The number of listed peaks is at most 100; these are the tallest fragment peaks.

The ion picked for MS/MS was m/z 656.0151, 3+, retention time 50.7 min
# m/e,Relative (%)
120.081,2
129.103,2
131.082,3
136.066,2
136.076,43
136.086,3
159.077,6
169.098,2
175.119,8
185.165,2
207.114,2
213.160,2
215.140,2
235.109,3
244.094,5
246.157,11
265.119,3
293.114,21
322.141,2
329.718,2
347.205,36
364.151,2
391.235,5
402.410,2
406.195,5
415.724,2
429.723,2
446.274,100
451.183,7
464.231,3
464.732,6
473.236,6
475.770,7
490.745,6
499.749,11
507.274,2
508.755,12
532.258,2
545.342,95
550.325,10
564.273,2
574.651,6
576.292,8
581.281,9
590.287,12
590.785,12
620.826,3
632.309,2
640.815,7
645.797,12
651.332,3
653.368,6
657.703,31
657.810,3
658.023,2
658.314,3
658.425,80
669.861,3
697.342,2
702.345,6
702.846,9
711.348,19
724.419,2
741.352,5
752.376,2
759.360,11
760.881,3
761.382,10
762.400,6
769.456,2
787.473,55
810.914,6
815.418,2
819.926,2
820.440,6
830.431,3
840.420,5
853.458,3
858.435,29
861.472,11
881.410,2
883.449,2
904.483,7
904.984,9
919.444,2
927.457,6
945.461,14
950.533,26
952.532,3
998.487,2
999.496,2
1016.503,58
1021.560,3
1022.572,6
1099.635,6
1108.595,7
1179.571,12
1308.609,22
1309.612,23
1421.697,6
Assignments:
y4: 446.274
y5: 545.342
y6: 658.425
b10: 1016.503
y7: 787.473
Imm-Y: 136.076
y3: 347.205
b8: 858.435
y8: 950.533
b12 isotope: 1309.612
b12: 1308.609
YE internal: 293.114
b13++: 711.348
b9: 945.461
b11++ isotope: 590.785
b11++: 590.287
b10++: 508.755
b12-H2O++: 645.797
b11: 1179.571
b10-H2O++: 499.749
b7: 759.360
y2: 246.157
b13-H2O++ isotope: 702.846
y16++ isotope: 904.984
b11-H2O++: 581.281
y1: 175.119
y8++: 475.770
y10: 1108.595
y16++: 904.483
SAYE internal: 451.183
b9-H2O: 927.457
b13: 1421.697
b2: 159.077
b9++: 473.236
b13-H2O++: 702.345
YEL internal: 406.195
b7-H2O: 741.352
b8-H2O: 840.420
b14++: 760.881
b9-H2O++: 464.231
a2: 131.082
YE-CO internal: 265.119
AY internal: 235.109
y9: 1021.560
LV-CO internal: 185.165
b10-H2O isotope: 999.496
y7-H2O: 769.456
LV internal: 213.160
b14-NH3++: 752.376
b10-H2O: 998.487
AY-CO internal: 207.114
AYE internal: 364.151
y6++: 329.718
b8++: 429.723
SAY internal: 322.141
Candidates: {"SALDRESVSAYELVVTAR": "99%"}
PTMs: none; Chemical formula: C84H140N24O30; Monoisotopic mass: 1965.0167 Da; Error: +3.4 ppm; Matched intensity: 81%; Backbone bonds with an ion: 12 of 17; Measured neutral mass: 1965.023 Da

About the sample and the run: Organism of origin: Homo sapiens. The fragmentation method was HCD.